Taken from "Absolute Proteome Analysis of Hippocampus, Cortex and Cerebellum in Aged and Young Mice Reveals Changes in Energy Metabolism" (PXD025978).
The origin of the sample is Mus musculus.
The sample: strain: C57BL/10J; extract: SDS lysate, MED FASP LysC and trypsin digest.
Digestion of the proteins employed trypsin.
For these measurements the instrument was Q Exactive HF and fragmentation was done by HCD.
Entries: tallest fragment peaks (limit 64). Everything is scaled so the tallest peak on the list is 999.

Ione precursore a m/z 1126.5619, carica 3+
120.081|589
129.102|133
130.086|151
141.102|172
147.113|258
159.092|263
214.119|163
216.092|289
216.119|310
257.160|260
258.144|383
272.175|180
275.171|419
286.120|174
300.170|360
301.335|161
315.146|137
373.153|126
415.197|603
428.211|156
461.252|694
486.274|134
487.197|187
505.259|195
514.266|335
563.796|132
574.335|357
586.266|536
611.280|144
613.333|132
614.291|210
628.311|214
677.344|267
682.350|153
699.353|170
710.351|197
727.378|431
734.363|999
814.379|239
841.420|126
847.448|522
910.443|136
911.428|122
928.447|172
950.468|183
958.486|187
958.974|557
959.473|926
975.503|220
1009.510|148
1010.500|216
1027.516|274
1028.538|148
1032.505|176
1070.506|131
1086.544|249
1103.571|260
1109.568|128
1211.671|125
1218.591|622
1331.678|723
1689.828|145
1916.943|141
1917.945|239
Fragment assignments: 734.363 = y6, 959.473 = y17(2+)+i, 1331.678 = y11, 461.252 = y3, 1218.591 = y10, 415.197 = b3, 120.081 = imm F, 958.974 = y17(2+), 586.266 = internal PMGSNV, 847.448 = y7, 727.378 = b6, 275.171 = y2, 258.144 = y2-17, 300.170 = b2, 574.335 = y4, 514.266 = b4, 1027.516 = b9, 677.344 = y5, 159.092 = imm W, 1103.571 = y9, 257.160 = y2-18, 147.113 = y1, 1086.544 = y9-17, 1917.945 = y17+i, 975.503 = y8, 1010.500 = b9-17, 628.311 = b5, 710.351 = b6-17, 487.197 = internal PMGSN, 958.486 = y8-17, 950.468 = y17-17(2+), 272.175 = a2, 1032.505 = y18(2+), 286.120 = internal PMG, 928.447 = b8, 214.119 = internal VN, 428.211 = internal DVNV, 130.086 = y1-17, 1009.510 = b9-18, 1689.828 = b15, 611.280 = b5-17, 1916.943 = y17, 315.146 = internal WQ, 910.443 = y16(2+), 486.274 = a4, 129.102 = y1-18, 1109.568 = b10-17, 373.153 = internal PMGS, 841.420 = b7, 911.428 = b8-17
Peptide candidates:
* IWDVNVNSVVSTFPMGSNVLDQQLGCLWQK - high
Mods: none | Formula: C151H233N39O45S2 | Calculated mass: 3376.6584 Da | Backbone bonds with an ion: 23 of 29 | Protein: WD repeat-containing protein 1 (Wdr1, O88342) | Measured neutral mass: 3376.664 Da | Residues the ladder does not order: I1-W2, V10-T12, G16-V19